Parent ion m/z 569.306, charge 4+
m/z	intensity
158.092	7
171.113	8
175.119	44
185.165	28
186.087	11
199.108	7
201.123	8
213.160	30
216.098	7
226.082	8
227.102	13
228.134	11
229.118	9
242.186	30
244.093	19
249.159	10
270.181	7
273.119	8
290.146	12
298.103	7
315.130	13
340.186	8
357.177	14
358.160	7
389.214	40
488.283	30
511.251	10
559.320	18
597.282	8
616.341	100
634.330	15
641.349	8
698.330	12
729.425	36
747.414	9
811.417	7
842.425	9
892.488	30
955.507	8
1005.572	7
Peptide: VLVEEASNIANELYLGAVVDR
Confidence in the match: 99%
Formula: C100H164N26O34
Calculated mass: 2273.1903 Da
Matched intensity: 80%
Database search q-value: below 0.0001
From protein: Succinate--CoA ligase [ADP-forming] subunit beta (sucC, B6EHV6)
Residues whose order the peaks leave open: V1-L2, V3-A6, S7-N8, A10-E12
Assigned peaks:
616.341  y6
175.119  y1
389.214  y3
729.425  y7
213.160  b2
488.283  y4
892.488  y8
185.165  a2
244.093  int(NE)
559.320  y5
357.177  int(NEL)
315.130  int(ANE)
290.146  y2
228.134  int(NI)
186.087  int(AN)
229.118  int(VE)
842.425  b8
171.113  int(LG)
226.082  int(NE-H2O)
641.349  b6
201.123  int(VE-CO)
955.507  b9
273.119  y2-NH3
1005.572  y9
270.181  int(AVV)
358.160  int(VEE)
158.092  y1-NH3
216.098  int(NE-CO)

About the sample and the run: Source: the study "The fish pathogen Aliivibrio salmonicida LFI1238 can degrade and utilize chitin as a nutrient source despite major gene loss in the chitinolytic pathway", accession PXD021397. Species sampled: Aliivibrio salmonicida LFI1238. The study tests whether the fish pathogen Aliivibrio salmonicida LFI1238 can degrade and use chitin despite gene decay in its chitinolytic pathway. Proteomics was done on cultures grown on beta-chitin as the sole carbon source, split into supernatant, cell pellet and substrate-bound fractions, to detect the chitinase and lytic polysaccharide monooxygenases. Conditions of this sample: strain: LFI1238; medium: minimal medium with 1% beta-chitin as sole carbon source; time: mid-exponential phase. The proteins underwent trypsin digestion. Fragmentation by HCD; spectra measured on Q Exactive.